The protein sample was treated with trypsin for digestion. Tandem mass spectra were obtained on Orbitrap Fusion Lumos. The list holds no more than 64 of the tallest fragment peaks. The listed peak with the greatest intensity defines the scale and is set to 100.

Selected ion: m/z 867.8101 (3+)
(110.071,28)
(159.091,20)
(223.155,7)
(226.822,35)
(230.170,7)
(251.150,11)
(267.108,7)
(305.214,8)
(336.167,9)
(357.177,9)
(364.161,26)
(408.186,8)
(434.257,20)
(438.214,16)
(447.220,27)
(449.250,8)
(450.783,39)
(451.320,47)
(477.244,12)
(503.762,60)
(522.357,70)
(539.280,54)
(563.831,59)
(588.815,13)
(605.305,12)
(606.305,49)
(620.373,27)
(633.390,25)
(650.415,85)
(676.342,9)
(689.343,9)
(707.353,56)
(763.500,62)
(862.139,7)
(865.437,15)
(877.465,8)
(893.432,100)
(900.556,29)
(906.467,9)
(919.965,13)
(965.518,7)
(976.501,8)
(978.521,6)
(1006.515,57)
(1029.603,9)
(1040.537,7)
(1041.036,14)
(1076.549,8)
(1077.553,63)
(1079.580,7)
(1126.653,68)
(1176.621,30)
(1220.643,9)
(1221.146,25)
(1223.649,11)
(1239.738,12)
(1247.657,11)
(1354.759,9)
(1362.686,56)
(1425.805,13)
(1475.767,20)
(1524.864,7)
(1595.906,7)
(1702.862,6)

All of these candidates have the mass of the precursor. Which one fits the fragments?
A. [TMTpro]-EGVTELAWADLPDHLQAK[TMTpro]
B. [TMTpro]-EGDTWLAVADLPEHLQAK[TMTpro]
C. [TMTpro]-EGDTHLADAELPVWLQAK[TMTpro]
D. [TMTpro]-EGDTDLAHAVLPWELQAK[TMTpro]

Select B ([TMTpro]-EGDTWLAVADLPEHLQAK[TMTpro]).

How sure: 99%
Fragment ions: 451.32 [y1] | 522.36 [y2] | 650.42 [y3] | 763.50 [y4] | 900.56 [y5] | 450.78 [y5^2] | 1029.60 [y6] | 1126.65 [y7] | 563.83 [y7^2] | 1239.74 [y8] | 620.37 [y8^2] | 1354.76 [y9] | 1425.81 [y10] | 1524.86 [y11] | 1595.91 [y12] | 434.26 [b1] | 606.31 [b3] | 707.35 [b4] | 893.43 [b5] | 1006.52 [b6] | 1077.55 [b7] | 1176.62 [b8] | 1247.66 [b9] | 1362.69 [b10] | 1475.77 [b11] | 919.97 [b14^2] | 976.50 [b15^2] | 1040.54 [b16^2] | 633.39 [y3-NH3] | 689.34 [b4-H2O] | 865.44 [a5] | 978.52 [a6] | 862.14 [precursor-NH3^3] | 223.16 [internal HL-CO] | 251.15 [internal HL] | 267.11 [internal EH] | 357.18 [internal AVAD] | 364.16 [internal PEH] | 477.24 [internal LPEH] | 605.31 [internal PEHLQ] | 676.34 [internal PEHLQA] | 110.07 [immonium H] | 159.09 [immonium W] | 305.21 [cleaved tag] | 1041.04 [b16^2 iso1]